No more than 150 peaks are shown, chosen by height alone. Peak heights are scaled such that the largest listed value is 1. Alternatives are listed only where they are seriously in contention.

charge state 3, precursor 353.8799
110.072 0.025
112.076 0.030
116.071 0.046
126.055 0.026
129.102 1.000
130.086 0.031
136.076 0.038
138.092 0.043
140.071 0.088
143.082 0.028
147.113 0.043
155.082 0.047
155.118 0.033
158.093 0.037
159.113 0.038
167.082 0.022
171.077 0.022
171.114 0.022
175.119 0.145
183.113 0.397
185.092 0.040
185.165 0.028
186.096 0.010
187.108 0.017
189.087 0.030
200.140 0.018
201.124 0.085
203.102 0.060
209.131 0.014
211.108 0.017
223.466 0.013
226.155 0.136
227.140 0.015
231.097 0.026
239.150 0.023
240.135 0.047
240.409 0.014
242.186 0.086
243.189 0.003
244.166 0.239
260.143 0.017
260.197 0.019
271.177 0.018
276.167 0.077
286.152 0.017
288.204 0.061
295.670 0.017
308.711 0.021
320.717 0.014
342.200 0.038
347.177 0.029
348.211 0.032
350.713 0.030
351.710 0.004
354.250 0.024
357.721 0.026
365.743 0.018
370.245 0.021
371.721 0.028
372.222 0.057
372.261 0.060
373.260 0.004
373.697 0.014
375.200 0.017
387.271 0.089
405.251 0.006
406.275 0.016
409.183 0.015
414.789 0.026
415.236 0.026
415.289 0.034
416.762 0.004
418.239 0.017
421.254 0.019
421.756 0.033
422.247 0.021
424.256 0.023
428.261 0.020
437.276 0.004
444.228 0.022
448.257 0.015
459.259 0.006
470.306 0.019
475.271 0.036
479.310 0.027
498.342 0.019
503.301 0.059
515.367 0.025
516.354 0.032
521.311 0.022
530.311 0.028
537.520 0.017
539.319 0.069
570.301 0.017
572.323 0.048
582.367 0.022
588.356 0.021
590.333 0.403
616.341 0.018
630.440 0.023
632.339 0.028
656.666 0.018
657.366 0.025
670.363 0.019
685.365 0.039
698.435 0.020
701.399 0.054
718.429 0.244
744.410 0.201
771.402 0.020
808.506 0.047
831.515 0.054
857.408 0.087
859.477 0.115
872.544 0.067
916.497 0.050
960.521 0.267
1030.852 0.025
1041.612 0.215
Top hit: EVIKSMKPK
Probability: 0.99
Next best: nothing close
Modified residues: none
Chemical formula: C47H86N12O13S
Calculated mass: 1058.6158 Da
Explained intensity: 42%
Bond coverage: 7 of 8
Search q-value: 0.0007
Source protein: Exosome complex component RRP43 (EXOSC8, Q96B26)
Location: 268-276
Taxon: Homo sapiens
Neutral mass: 1058.618 Da
Assignments:
129.10 y1-H2O
130.09 y1-NH3
147.11 y1
201.12 a2
211.11 b2-H2O
226.16 y2-H2O
227.14 y2-NH3
244.17 y2
295.67 y5++
342.20 b3
347.18 KSM internal
350.71 y6-H2O++
354.25 y3-H2O
372.26 y3
444.23 SMKP internal
448.26 b8-H2O++
475.27 KSMK internal
503.30 y4
539.32 b5-H2O
572.32 y5-H2O
590.33 y5
670.36 b6-H2O
701.40 y6-NH3
718.43 y6
831.52 y7
Probable co-eluting peptide: VTARINETR/3 at m/z 353.87, with y1 175.12, y2 276.17, b4 428.26, y5 632.34, y7 859.48, y8 960.52

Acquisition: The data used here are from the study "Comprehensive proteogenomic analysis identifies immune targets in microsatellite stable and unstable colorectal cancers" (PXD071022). Organism: Homo sapiens. Experimental condition: material: primary tumor tissue (colon); clinical group: colorectal adenocarcinoma; extract: HLA class I peptides (W6/32 immunoprecipitation). The peptides were measured without protease digestion. The mass spectrometer was Orbitrap Ascend.